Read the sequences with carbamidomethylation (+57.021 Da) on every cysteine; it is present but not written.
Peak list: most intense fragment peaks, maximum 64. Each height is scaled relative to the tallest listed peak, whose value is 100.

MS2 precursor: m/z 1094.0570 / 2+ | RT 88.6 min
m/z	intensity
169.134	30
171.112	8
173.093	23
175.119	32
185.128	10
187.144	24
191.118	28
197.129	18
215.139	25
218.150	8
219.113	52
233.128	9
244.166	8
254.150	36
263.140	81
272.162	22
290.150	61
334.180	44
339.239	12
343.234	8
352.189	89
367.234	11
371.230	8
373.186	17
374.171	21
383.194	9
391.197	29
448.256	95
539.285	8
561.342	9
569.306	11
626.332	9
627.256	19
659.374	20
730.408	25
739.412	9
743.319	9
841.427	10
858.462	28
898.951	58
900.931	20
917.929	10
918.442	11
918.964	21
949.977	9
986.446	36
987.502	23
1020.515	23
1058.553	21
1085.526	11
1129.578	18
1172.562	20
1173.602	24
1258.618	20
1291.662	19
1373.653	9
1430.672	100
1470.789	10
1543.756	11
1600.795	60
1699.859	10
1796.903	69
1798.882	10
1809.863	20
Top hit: AFATPVGIGDEAAEQAAQELAK (high)
PTMs: none; Monoisotopic mass: 2186.0855 Da; Share of listed intensity explained: 53%; Backbone bonds with an ion: 16 of 21; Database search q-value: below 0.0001; Precursor neutral mass: 2186.099 Da; Residues whose order the peaks leave open: A1-F2, A17-L20, A21-K22
Peak assignments: 218.150 = y2, 659.374 = y6, 730.408 = y7, 858.462 = y8, 987.502 = y9, 1058.553 = y10, 1129.578 = y11, 1258.618 = y12, 1373.653 = y13, 1430.672 = y14, 1543.756 = y15, 1600.795 = y16, 1699.859 = y17, 1796.903 = y18, 898.951 = y18^2+, 219.113 = b2, 290.150 = b3, 391.197 = b4, 841.427 = y8-NH3, 373.186 = b4-H2O, 569.306 = b6-H2O, 626.332 = b7-H2O, 739.412 = b8-H2O, 191.118 = a2, 1085.526 = prec-NH3^2+, 169.134 = int PV-CO, 171.112 = int GI, 173.093 = int AT, 185.128 = int LA, 197.129 = int PV, 254.150 = int PVG, 367.234 = int PVGI, 539.285 = int PVGIGD

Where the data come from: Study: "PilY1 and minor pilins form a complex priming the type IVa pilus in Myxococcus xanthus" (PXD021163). Sample organism: Myxococcus xanthus DK 1622. Recorded for this sample: strain: DK1622 derivative. Enzymatic digestion was performed using trypsin. Instrument = Q Exactive.